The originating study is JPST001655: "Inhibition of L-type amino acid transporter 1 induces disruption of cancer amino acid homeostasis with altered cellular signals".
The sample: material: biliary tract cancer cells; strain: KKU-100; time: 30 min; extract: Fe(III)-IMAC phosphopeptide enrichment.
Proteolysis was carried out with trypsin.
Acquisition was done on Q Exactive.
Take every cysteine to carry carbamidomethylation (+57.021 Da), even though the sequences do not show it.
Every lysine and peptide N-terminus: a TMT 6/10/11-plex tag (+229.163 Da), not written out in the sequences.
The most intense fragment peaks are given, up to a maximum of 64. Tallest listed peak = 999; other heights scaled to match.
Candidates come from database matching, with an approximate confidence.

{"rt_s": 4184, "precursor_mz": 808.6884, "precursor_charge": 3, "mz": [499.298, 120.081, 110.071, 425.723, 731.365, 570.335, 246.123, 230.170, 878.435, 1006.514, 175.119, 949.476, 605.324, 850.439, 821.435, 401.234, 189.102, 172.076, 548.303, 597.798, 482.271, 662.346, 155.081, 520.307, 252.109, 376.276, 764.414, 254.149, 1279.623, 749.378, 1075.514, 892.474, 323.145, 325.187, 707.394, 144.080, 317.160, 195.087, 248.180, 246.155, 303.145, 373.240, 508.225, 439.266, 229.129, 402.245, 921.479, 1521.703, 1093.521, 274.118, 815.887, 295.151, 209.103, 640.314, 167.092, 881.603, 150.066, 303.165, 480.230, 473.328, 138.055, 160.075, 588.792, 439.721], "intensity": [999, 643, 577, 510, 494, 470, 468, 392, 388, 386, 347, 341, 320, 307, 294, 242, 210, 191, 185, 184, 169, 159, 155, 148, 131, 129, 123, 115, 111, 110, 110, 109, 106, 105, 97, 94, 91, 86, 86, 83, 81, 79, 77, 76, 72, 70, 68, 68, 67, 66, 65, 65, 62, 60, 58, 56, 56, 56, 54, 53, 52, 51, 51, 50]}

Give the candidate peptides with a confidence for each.
GNFGGS(ph)FAGS(ph)FGGAGGHAPGVAR
Match confidence: very high

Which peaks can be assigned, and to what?
110.071 -> imm(H) | 120.081 -> imm(F) | 155.081 -> internal PG | 167.092 -> internal GH-CO | 175.119 -> y1 | 195.087 -> internal GH | 209.103 -> internal HA | 229.129 -> y2-NH3 | 230.170 -> whole tag | 246.155 -> y2 | 252.109 -> internal GGH | 254.149 -> internal PGV | 323.145 -> internal AGGH | 325.187 -> internal APGV | 373.240 -> a2 | 401.234 -> b2 | 402.245 -> y4 | 482.271 -> y5-NH3 | 499.298 -> y5 | 520.307 -> a3 | 548.303 -> b3 | 570.335 -> y6 | 605.324 -> b4 | 640.314 -> y15-H3PO4^2 | 662.346 -> b5 | 707.394 -> y7 | 731.365 -> b6-H3PO4 | 764.414 -> y8 | 821.435 -> y9 | 878.435 -> b7-H3PO4 | 892.474 -> y10 | 949.476 -> b8-H3PO4 | 1006.514 -> y12 | 1279.623 -> y15-H3PO4

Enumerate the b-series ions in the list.
b2, b3, b4 and b5.

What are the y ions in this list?
y1, y2, y4, y5, y6, y7, y8, y9, y10 and y12.

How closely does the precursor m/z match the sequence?
The calculated value is m/z 808.6877, and the resulting error is +0.9 ppm.

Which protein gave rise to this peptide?
Heterogeneous nuclear ribonucleoprotein M (HNRNPM, P52272), residues 628 to 650.